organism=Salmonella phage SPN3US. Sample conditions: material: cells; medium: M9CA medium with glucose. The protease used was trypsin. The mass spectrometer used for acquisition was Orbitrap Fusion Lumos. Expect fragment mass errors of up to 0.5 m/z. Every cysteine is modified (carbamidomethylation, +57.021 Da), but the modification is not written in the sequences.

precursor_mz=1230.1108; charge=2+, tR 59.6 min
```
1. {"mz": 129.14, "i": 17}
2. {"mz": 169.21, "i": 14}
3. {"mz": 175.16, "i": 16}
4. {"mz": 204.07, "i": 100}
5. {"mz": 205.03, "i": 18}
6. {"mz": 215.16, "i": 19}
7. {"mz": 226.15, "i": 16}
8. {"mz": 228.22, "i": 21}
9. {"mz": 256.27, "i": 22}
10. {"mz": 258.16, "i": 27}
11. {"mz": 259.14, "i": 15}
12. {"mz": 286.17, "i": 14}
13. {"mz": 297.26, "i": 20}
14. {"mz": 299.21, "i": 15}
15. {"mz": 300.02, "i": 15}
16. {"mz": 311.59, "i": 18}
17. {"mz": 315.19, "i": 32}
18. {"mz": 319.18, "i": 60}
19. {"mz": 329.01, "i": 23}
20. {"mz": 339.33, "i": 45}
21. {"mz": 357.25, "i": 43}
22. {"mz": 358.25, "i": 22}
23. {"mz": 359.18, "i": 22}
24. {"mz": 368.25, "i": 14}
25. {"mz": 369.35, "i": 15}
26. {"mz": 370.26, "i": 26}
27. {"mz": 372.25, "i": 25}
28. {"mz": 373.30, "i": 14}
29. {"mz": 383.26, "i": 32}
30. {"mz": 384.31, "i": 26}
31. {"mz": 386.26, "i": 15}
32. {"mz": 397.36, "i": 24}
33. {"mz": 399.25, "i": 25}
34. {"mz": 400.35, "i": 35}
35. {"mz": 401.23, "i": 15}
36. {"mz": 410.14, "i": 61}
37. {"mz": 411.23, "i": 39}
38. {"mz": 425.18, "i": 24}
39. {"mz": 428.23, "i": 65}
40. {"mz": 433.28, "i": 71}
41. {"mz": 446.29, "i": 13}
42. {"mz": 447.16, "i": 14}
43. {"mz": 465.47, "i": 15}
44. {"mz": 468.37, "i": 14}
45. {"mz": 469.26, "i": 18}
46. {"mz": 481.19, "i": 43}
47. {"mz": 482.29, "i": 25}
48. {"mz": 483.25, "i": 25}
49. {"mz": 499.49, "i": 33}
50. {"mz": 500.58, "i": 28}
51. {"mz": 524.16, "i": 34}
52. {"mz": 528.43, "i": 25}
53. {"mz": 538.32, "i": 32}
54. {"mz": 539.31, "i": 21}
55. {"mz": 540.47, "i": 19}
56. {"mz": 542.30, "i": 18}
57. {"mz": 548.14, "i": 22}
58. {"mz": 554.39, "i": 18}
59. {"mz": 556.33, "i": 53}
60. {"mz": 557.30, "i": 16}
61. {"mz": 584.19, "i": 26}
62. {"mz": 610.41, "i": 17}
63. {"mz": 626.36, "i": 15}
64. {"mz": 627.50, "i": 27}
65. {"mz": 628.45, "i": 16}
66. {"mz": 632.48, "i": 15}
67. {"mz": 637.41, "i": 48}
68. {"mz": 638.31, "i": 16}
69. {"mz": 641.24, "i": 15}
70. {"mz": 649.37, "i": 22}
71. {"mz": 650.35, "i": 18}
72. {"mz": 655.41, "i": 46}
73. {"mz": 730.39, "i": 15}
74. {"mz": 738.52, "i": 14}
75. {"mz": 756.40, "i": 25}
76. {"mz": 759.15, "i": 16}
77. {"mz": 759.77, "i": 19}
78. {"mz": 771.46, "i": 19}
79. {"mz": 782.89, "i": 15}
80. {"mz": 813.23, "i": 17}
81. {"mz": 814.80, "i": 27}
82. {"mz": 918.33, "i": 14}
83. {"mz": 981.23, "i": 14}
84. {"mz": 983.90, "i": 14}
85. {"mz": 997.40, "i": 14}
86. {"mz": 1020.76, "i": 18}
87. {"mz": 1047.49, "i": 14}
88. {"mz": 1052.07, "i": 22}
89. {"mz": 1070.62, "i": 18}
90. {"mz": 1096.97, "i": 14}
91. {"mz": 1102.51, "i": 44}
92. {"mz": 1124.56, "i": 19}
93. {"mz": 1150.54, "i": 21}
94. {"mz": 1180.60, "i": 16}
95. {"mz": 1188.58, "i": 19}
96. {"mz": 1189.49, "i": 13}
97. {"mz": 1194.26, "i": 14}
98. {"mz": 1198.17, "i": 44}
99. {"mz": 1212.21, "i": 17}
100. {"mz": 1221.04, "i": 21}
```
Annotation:
ion	m/z
y2+	204.07
y10+	1189.49
y19++	981.23
y21++	1052.07
y22++	1102.51
b3+	256.27
b4+	357.25
b5+	428.23
b6+	499.49
b7+	556.33
b8+	655.41
b9+	756.40
y1-H2O+	129.14
b7-H2O+	538.32
b8-H2O+	637.41
b9-H2O+	738.52
a3+	228.22
a7+	528.43
a8+	627.50
precursor-H2O++	1221.04
b7+ M+1	557.30
b8-H2O+ M+1	638.31
Potential peptides:
1) AALTAAGVTGTASVVKM[Dioxidation]SYTDNNGK [30%]
Measured neutral mass: 2458.207 Da